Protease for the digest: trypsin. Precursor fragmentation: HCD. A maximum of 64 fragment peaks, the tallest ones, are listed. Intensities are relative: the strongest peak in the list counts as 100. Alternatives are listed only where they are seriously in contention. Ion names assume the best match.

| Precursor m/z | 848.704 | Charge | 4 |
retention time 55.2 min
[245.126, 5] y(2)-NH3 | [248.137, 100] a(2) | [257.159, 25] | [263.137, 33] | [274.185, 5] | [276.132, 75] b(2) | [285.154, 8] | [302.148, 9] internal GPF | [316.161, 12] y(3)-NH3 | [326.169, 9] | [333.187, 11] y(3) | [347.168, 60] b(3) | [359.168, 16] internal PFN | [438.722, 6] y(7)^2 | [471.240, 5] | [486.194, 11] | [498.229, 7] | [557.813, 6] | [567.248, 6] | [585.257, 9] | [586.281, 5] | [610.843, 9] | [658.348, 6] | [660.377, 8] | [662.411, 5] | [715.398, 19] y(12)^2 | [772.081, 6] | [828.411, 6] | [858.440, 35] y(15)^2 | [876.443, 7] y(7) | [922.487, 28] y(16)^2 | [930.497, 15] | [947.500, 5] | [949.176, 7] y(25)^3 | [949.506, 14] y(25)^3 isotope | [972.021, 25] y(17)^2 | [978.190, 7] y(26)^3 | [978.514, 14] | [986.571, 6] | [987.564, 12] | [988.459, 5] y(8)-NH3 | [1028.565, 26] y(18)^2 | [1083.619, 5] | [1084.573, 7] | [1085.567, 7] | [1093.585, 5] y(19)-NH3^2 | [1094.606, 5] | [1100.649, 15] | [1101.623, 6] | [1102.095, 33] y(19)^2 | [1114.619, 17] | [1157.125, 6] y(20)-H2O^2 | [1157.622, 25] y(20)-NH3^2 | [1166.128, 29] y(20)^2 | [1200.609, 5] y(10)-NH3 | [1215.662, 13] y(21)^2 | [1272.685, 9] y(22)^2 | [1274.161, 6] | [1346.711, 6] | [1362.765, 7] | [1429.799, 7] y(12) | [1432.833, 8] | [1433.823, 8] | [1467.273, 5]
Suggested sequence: [Carbamidomethyl]-AFAISGPFNVQFLVKGNDVLVIEC[Carbamidomethyl]NLRASR
Reliability: 0.70
Precursor neutral mass: 3390.787 Da